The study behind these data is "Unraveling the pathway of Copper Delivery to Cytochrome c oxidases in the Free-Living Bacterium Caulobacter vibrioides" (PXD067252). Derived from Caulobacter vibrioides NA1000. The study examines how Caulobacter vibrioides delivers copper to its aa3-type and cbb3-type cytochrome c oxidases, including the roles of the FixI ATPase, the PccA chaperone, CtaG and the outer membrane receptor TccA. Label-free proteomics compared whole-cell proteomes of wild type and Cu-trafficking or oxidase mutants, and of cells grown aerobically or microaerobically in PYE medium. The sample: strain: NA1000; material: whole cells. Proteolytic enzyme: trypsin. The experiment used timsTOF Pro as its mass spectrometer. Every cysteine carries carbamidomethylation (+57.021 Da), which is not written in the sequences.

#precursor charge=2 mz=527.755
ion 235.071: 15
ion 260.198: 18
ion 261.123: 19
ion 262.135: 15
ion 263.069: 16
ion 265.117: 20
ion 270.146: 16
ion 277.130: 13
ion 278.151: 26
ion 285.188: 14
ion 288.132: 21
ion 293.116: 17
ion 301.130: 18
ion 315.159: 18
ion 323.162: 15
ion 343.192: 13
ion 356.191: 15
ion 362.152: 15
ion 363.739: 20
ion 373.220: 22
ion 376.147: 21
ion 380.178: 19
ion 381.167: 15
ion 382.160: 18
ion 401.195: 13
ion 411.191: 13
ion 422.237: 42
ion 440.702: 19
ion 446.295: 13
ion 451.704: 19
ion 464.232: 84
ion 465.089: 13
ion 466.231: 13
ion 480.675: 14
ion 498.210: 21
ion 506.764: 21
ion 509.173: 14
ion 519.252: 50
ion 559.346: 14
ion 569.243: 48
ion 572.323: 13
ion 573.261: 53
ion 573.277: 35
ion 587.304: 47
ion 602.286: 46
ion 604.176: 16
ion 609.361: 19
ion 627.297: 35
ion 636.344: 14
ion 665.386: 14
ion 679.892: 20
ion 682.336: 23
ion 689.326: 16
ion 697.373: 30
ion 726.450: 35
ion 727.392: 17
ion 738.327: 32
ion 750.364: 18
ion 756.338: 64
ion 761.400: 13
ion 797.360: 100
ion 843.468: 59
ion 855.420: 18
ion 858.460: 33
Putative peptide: QAVEYWMK (prob. 99%)
Explained intensity: 25% | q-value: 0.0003 | Protein match: DUF3606 domain-containing protein (CCNA_00428, A0A0H3C5V9) | Position in protein: 22-29 | Measured neutral mass: 1053.495 Da
Peak assignments: 261.123 (y2-NH3); 278.151 (y2); 411.191 (b4-NH3); 464.232 (y3); 519.252 (precursor-NH3(2+)); 573.261 (b5-H2O); 627.297 (y4); 738.327 (y5-H2O); 756.338 (y5); 855.420 (y6)